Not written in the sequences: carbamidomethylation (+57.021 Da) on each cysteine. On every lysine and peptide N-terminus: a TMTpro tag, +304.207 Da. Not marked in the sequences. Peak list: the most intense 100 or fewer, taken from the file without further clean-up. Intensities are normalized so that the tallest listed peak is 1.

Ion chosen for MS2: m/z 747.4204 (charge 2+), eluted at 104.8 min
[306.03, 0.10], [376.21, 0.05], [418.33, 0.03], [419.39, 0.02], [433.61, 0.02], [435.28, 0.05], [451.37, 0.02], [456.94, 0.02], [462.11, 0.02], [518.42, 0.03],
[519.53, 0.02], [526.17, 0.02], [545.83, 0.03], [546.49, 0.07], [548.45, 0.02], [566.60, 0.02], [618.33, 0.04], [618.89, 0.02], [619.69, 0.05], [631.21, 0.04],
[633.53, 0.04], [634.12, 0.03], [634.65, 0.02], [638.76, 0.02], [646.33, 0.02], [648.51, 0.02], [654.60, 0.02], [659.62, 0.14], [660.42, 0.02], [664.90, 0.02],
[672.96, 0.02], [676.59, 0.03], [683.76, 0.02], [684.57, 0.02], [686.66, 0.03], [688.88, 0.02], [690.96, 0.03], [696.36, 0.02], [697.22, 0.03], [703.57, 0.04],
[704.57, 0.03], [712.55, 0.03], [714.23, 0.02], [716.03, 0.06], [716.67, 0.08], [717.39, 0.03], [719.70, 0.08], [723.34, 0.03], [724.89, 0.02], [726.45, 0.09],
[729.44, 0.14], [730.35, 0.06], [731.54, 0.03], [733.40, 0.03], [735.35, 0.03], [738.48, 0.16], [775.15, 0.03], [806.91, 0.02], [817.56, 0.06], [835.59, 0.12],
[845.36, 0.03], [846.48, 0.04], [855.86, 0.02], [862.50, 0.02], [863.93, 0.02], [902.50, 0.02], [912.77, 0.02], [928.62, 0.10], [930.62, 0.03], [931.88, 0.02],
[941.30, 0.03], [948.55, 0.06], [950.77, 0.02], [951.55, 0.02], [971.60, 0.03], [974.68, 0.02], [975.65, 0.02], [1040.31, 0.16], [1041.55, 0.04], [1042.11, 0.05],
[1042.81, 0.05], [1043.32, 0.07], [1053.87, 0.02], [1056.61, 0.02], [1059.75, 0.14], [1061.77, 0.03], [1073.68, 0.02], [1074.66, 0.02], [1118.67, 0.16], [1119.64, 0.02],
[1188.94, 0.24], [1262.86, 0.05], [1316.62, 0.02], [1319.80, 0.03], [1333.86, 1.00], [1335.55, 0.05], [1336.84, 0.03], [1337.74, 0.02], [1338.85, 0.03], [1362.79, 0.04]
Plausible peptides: {"AGLLGTLEEMR": "near certain, 99%"}
Mods: only the fixed ones | Explained intensity: 28% | Order taken from the database: T6-E8
Marked peaks: 306.03 (y2 +MR), 435.28 (y3 +E), 835.59 (y7), 948.55 (y8 +L), 1061.77 (y9 +L), 1118.67 (y10 +G), 376.21 (b1 +A), 546.49 (b3 +GL), 659.62 (b4 +L), 716.67 (b5 +G), 1059.75 (b8 +TLE), 1188.94 (b9 +E), 1319.80 (b10 +M), 518.42 (a3), 738.48 (parent-H2O++), 1119.64 (y10 iso1)

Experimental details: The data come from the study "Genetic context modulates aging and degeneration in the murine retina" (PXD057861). Sample from Mus musculus. Conditions of this sample: material: retina; mixed conditions: nine mouse strains at 4, 12 and 18 months, both sexes, plus pooled carrier channel. Protease: trypsin. Instrument used: Orbitrap Eclipse. Fragmentation used: CID. Fragment masses are of low resolution, good to about 0.5 m/z.